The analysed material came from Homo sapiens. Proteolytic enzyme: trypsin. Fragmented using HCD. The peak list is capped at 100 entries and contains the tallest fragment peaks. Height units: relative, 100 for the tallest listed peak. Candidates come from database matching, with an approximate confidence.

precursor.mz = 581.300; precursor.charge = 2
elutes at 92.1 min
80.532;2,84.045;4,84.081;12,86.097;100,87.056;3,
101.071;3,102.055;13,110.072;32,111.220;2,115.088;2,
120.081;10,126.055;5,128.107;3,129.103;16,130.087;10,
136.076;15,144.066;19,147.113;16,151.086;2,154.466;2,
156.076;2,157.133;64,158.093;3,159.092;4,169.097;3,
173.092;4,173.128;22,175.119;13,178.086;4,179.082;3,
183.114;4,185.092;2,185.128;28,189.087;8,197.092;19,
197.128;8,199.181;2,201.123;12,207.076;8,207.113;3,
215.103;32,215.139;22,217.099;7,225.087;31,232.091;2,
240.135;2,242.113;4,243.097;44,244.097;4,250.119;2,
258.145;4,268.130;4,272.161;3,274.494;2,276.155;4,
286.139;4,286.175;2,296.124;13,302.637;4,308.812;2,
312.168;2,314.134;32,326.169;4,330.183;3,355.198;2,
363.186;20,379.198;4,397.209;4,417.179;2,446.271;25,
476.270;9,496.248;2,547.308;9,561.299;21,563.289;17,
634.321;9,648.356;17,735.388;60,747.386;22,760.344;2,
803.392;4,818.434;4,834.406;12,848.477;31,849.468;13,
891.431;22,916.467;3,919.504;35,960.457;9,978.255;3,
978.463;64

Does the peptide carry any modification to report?
Yes, specifically acetylation on the N-terminus.

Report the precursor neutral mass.
M = (m/z − 1.00728) × 2 = 1160.585 Da.

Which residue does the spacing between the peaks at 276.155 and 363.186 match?
Gap: 87.031 | Match: serine (S) | Residue mass: 87.032

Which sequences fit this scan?
[Acetyl]-EAALSTALSEK (0.99)

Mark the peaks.
imm(E-H2O) (84.05) | imm(K-NH3) (84.08) | imm(L/I) (86.10) | imm(E) (102.06) | y1-H2O+ (129.10) | y1-NH3+ (130.09) | a1+ (144.07) | y1+ (147.11) | int(AL-CO) (157.13) | int(TA) (173.09) | int(LS-CO) (173.13) | int(LS-H2O) (183.11) | int(AL) (185.13) | int(ST) (189.09) | int(LS) (201.12) | a2+ (215.10) | b2-H2O+ (225.09) | b2+ (243.10) | y2-H2O+ (258.15) | int(ALS) (272.16) | y2+ (276.16) | a3+ (286.14) | int(TAL) (286.18) | b3-H2O+ (296.12) | b3+ (314.13) | y3+ (363.19) | y4+ (476.27) | y5+ (547.31) | y6+ (648.36) | y7+ (735.39) | y8+ (848.48) | y9+ (919.50)

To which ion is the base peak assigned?
m/z 86.097 is assigned as imm(L/I), that is, the immonium ion of leucine or isoleucine.

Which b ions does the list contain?
b2 and b3.